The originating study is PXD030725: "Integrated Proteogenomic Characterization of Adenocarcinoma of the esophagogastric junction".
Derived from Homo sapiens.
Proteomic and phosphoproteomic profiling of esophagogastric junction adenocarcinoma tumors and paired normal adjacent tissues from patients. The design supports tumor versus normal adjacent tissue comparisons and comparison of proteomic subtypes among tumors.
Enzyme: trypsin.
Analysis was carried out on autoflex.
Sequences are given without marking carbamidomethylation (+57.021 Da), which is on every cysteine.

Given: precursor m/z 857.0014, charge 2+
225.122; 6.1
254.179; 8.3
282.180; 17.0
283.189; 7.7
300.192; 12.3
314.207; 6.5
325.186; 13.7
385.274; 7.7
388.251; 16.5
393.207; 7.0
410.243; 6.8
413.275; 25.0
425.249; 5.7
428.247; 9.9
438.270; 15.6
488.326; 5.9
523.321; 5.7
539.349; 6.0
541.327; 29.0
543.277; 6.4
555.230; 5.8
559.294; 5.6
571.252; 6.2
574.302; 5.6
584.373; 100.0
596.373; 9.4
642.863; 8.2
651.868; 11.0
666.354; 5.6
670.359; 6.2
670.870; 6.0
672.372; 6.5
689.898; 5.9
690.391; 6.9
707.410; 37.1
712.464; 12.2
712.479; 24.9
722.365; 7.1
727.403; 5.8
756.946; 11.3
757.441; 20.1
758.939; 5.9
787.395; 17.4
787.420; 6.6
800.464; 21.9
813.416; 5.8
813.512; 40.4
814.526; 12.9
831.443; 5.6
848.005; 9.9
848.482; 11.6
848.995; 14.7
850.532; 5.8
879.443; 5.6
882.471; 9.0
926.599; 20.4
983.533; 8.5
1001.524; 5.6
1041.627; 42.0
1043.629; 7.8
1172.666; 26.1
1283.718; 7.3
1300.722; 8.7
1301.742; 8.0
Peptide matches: {"LSVLQMDITKPVQIK": "confident"}
PTMs: none
Chemical formula: C77H137N19O22S
Precursor mass error: -1.4 ppm
Matched intensity: 69%
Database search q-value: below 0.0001
Protein's organism: Homo sapiens
Measured neutral mass: 1711.988 Da
Order taken from the database: P11-V12, I14-K15
Fragment matches:
225.122; 6.1 [?]
254.179; 8.3 [?]
282.180; 17.0 [b(3)-H2O]
283.189; 7.7 [?]
300.192; 12.3 [b(3)]
314.207; 6.5 [?]
325.186; 13.7 [int(PVQ)]
385.274; 7.7 [?]
388.251; 16.5 [y(3)]
393.207; 7.0 [?]
410.243; 6.8 [?]
413.275; 25.0 [b(4)]
425.249; 5.7 [?]
428.247; 9.9 [int(SVLQ)]
438.270; 15.6 [int(PVQI)]
488.326; 5.9 [?]
523.321; 5.7 [b(5)-H2O]
539.349; 6.0 [?]
541.327; 29.0 [b(5)]
543.277; 6.4 [?]
555.230; 5.8 [?]
559.294; 5.6 [?]
571.252; 6.2 [?]
574.302; 5.6 [?]
584.373; 100.0 [y(5)]
596.373; 9.4 [?]
642.863; 8.2 [?]
651.868; 11.0 [?]
666.354; 5.6 [?]
670.359; 6.2 [?]
670.870; 6.0 [?]
672.372; 6.5 [b(6)]
689.898; 5.9 [?]
690.391; 6.9 [?]
707.410; 37.1 [y(12)(2+)]
712.464; 12.2 [?]
712.479; 24.9 [y(6)]
722.365; 7.1 [?]
727.403; 5.8 [b(13)(2+)]
756.946; 11.3 [y(13)(2+)]
757.441; 20.1 [y(13)(2+) M+1]
758.939; 5.9 [?]
787.395; 17.4 [b(7)]
787.420; 6.6 [?]
800.464; 21.9 [y(14)(2+)]
813.416; 5.8 [?]
813.512; 40.4 [y(7)]
814.526; 12.9 [?]
831.443; 5.6 [?]
848.005; 9.9 [precursor-H2O(2+)]
848.482; 11.6 [precursor-NH3(2+)]
848.995; 14.7 [?]
850.532; 5.8 [?]
879.443; 5.6 [?]
882.471; 9.0 [b(8)-H2O]
926.599; 20.4 [y(8)]
983.533; 8.5 [b(9)-H2O]
1001.524; 5.6 [b(9)]
1041.627; 42.0 [y(9)]
1043.629; 7.8 [?]
1172.666; 26.1 [y(10)]
1283.718; 7.3 [y(11)-NH3]
1300.722; 8.7 [y(11)]
1301.742; 8.0 [?]